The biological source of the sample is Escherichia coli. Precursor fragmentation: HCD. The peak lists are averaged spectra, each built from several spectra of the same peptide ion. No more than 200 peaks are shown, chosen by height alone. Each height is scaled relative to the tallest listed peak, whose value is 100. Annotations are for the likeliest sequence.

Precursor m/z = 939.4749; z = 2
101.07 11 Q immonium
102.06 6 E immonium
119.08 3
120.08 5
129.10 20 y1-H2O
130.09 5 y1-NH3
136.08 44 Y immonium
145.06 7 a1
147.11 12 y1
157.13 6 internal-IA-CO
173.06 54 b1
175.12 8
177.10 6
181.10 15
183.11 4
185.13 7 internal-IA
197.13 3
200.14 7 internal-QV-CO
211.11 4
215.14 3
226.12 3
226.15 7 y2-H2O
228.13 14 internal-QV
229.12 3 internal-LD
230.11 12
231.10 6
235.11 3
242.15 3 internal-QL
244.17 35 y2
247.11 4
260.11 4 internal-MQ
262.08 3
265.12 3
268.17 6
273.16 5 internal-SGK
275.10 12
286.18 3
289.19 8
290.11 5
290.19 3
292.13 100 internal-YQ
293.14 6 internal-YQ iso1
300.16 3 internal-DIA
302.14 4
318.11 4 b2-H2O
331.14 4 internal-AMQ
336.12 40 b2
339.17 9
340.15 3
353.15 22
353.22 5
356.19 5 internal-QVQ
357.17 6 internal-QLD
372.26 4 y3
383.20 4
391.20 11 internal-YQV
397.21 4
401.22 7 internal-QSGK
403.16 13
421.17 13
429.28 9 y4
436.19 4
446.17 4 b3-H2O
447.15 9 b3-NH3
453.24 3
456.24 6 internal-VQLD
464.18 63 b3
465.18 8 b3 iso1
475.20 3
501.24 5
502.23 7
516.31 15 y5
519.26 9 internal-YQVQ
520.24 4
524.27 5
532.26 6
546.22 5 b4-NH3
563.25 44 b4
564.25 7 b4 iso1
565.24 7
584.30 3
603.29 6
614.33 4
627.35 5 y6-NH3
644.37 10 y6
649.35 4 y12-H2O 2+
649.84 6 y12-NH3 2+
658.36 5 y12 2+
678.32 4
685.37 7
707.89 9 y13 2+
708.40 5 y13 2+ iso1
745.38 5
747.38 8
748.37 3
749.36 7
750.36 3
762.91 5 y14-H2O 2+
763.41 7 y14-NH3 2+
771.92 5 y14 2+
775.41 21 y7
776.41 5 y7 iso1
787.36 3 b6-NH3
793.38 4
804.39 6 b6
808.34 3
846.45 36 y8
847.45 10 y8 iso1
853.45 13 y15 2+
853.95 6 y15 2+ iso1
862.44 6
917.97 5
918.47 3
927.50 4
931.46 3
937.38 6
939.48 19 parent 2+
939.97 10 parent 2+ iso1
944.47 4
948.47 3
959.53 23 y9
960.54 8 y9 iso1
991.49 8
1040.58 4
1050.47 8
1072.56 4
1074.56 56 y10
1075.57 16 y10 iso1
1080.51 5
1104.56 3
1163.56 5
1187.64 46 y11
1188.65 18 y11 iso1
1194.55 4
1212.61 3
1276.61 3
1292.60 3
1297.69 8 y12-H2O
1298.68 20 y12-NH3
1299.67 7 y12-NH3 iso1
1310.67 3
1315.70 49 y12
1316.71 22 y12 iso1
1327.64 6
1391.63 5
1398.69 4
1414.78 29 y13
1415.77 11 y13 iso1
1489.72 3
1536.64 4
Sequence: (+43.01)-EYQVQLDIAMQSGKPK [very strong, 99%]
Modified residues: carbamylation on the N-terminus
Formula: C81H132N22O27S
Share of listed intensity explained: 73%
Bond coverage: 15 of 15
From protein: Elongation factor Ts (tsf, P0A6P1)
Position in protein: 194-209
Taxon: Escherichia coli